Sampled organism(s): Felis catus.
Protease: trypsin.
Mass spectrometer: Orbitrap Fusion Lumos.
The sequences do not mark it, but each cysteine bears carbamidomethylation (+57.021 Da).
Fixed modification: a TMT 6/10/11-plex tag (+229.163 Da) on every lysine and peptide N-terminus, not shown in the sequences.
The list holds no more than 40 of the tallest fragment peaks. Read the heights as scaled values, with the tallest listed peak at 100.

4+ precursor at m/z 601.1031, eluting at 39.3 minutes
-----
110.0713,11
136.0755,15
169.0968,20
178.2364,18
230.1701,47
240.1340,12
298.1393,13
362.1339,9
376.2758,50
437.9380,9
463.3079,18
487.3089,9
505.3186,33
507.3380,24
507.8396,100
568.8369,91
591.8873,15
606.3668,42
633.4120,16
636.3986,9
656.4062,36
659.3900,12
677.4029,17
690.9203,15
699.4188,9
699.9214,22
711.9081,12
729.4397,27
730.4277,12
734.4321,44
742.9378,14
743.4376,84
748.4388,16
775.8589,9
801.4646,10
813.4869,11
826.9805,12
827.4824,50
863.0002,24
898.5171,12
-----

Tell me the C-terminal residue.
The residue is lysine (K).

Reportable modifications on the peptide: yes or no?
No modifications to list.

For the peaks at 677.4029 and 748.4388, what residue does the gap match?
A difference of 71.0359 is observed; it matches alanine (A), residue mass 71.0371.

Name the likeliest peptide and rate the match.
VLASGKPAESSPAAATEK, 99%

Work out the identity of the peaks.
169.0968 -> int. PA, 230.1701 -> whole tag, 240.1340 -> int. PAA, 298.1393 -> int. PAE, 376.2758 -> y1, 487.3089 -> y2-18, 505.3186 -> y2, 507.8396 -> b6^2, 591.8873 -> b8^2, 606.3668 -> y3, 656.4062 -> b9^2, 659.3900 -> y4-18, 677.4029 -> y4, 690.9203 -> b10-18^2, 699.9214 -> b10^2, 730.4277 -> y5-18, 734.4321 -> b11-18^2, 743.4376 -> b11^2, 748.4388 -> y5, 801.4646 -> y6-18, 827.4824 -> b13^2, 863.0002 -> b14^2, 898.5171 -> b15^2

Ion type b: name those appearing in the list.
b6, b8, b9, b10, b11, b13, b14 and b15.